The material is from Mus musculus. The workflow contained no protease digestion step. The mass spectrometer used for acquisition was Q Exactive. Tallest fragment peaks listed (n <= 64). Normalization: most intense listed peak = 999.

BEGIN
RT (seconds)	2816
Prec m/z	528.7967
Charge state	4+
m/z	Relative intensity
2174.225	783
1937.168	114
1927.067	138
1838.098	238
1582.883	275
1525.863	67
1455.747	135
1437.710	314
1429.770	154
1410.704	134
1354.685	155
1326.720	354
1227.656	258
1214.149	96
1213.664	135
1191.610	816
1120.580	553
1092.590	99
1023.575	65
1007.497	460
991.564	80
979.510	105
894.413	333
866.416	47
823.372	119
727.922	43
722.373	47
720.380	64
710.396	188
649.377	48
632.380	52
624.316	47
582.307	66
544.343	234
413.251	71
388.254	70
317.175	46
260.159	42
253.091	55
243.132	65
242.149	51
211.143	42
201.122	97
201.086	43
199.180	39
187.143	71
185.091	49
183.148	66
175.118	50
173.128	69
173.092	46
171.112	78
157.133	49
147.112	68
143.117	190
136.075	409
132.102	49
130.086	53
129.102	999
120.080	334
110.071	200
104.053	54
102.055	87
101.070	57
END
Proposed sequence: NGQTREHALLAYTLGVKQL
Assignment confidence: 99%
Calculated monoisotopic mass: 2111.1487 Da | Explained intensity: 41% | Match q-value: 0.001 | Stretches of unproven order: N1-H7, T13-L14, G15-V16
Marked peaks:
  101.070 Imm-Q
  102.055 Imm-E
  110.071 Imm-H
  132.102 y1
  136.075 Imm-Y
  242.149 y2-H2O
  243.132 y2-NH3
  260.159 y2
  388.254 y3
  413.251 GVKQ internal
  544.343 y5
  823.372 b7
  866.416 a8
  894.413 b8
  1007.497 b9
  1092.590 a10
  1120.580 b10
  1191.610 b11
  1354.685 b12
  1437.710 b13-H2O